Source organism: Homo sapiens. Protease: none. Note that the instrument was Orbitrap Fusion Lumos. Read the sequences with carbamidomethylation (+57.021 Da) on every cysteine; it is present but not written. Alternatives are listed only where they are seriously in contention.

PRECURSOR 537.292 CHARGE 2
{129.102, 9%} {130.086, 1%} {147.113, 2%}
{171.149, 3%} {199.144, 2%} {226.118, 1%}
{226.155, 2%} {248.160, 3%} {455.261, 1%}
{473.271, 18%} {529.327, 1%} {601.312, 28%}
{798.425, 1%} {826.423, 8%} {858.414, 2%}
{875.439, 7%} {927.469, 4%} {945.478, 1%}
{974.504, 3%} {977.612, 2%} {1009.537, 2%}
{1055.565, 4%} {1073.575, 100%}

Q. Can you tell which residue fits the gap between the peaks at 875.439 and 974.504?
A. Here the gap is 99.065, a match for valine (V) with its residue mass of 99.068.

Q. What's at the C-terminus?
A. The residue is lysine (K).

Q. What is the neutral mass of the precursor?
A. 1072.569 Da, calculated as (m/z − 1.00728) × 2.

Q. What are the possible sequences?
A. VVMRDPQTK, secure, 99%

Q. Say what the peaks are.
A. 129.10 is y1-H2O, 130.09 is y1-NH3, 147.11 is y1, 171.15 is a2, 199.14 is b2, 226.12 is PQ internal, 248.16 is y2, 455.26 is y4-H2O, 473.27 is y4, 601.31 is b5, 798.43 is a7, 826.42 is b7, 858.41 is y7-NH3, 875.44 is y7, 927.47 is b8, 974.50 is y8, 1073.58 is parent

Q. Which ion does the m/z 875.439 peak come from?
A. m/z 875.439 is y7: the last 7 residues (MRDPQTK), charge 1+.

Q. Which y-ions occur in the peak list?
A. y1, y2, y4, y7 and y8.